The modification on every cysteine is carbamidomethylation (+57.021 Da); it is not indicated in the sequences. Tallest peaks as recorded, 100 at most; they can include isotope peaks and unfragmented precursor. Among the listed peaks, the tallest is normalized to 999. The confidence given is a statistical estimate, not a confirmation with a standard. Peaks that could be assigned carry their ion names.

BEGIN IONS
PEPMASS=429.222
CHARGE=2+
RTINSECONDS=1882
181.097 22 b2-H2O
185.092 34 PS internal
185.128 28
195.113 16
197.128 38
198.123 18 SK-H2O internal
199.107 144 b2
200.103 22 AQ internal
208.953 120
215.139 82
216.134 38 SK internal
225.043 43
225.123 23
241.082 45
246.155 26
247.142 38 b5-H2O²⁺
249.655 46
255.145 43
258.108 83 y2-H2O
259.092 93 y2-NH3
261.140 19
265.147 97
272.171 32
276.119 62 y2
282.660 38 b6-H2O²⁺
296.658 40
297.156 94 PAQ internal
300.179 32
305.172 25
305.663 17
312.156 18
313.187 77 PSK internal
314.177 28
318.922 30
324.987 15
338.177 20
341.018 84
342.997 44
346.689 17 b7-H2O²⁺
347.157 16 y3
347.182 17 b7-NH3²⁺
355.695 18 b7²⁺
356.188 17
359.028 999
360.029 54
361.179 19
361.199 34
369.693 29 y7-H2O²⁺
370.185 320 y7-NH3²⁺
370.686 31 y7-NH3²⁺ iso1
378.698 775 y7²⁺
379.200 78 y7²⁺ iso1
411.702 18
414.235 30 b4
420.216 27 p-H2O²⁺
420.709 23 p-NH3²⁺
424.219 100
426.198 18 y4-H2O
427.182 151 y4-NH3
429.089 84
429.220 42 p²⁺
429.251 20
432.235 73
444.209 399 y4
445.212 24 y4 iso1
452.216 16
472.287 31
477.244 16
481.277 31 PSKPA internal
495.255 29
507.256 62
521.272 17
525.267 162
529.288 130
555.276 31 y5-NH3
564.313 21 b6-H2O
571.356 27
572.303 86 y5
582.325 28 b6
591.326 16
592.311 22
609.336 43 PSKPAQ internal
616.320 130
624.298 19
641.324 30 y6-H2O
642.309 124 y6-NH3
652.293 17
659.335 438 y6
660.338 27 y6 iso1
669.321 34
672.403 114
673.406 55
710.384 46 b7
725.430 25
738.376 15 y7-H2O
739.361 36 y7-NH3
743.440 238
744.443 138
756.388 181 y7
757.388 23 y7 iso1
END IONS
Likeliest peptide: TPSKPAQE
Match confidence: 99%
Not ruled out: none
PTMs: none | Chemical formula: C36H60N10O14 | Matched intensity: 51% | Bond coverage: 7 of 7 | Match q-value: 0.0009 | Protein match: NADH dehydrogenase [ubiquinone] 1 alpha subcomplex subunit 13 (CTHT_0049240, G0SB83) | Residues: 114-121 | Protein's organism: Chaetomium thermophilum | Order taken from the database: none

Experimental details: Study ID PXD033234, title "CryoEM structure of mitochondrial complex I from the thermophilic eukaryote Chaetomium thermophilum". Source species: Thermochaetoides thermophila. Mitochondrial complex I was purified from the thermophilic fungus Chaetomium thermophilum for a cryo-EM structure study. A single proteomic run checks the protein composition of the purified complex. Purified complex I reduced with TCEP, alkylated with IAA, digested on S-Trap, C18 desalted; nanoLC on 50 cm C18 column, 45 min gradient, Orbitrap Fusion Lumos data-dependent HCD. Digestion of the proteins employed trypsin. Which instrument and fragmentation? Orbitrap Fusion Lumos and HCD.